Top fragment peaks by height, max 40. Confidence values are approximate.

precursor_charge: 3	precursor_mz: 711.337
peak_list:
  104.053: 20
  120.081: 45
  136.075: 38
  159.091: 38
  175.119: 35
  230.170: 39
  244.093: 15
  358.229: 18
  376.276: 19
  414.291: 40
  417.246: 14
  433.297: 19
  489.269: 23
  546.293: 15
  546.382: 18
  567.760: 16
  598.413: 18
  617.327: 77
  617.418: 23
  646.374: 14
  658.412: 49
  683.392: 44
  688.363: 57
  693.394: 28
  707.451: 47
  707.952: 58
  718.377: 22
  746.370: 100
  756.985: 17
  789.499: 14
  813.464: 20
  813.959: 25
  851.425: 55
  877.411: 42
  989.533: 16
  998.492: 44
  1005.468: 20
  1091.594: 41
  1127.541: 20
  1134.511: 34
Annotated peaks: 175.12 [y1 +R] | 417.25 [y3 +LE] | 546.29 [y4 +E] | 688.36 [y6 +AA] | 851.43 [y7 +Y] | 998.49 [y8 +F] | 1127.54 [y9 +E] | 358.23 [b1 +[+229.1629]-Q] | 489.27 [b2 +M] | 617.33 [b3 +Q] | 746.37 [b4 +E] | 877.41 [b5 +M] | 1005.47 [b6 +Q] | 1134.51 [b7 +E] | 718.38 [a4] | 104.05 [immonium M] | 120.08 [immonium F] | 136.08 [immonium Y] | 230.17 [whole tag]
Plausible peptides:
1. [+229.1629]-QMQEMQEFYAAELER (confidence 99%)
Calculated mass: 2130.9917 Da
Matched intensity: 56%
Bonds covered: 12 of 14
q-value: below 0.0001
Source protein: AIG1-type G domain-containing protein (A0ABI8AAE0)
Position in protein: 356-370
Residues the ladder does not order: L13-E14

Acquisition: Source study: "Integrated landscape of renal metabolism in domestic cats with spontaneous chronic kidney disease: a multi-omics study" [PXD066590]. Organism of origin: Felis catus. The sample: material: kidney medulla. Protein digestion was performed with trypsin. Source instrument: Orbitrap Fusion Lumos.